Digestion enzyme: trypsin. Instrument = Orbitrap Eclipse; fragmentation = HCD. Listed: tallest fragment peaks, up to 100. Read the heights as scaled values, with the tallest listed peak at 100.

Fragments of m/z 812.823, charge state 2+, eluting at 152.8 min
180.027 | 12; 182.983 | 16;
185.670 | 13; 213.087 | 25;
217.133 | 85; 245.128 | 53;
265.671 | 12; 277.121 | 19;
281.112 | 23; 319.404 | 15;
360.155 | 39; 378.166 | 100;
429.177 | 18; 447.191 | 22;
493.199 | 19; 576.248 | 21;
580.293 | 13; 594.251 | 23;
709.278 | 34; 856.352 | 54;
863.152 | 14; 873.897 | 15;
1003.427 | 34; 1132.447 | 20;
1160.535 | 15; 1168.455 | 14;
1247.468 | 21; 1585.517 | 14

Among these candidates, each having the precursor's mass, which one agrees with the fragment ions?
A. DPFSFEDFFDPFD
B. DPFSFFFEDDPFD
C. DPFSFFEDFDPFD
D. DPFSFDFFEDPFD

D
Matching b and y ions: 9 for A, 9 for B, 9 for C and 12 for D.

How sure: 0.99
Assigned peaks: {"y2": 281.112, "y3": 378.166, "y4": 493.199, "b2": 213.087, "b3": 360.155, "b4": 447.191, "b5": 594.251, "b6": 709.278, "b7": 856.352, "b8": 1003.427, "b9": 1132.447, "b10": 1247.468, "b4-H2O": 429.177, "b5-H2O": 576.248, "int. PF-CO": 217.133, "int. PF": 245.128}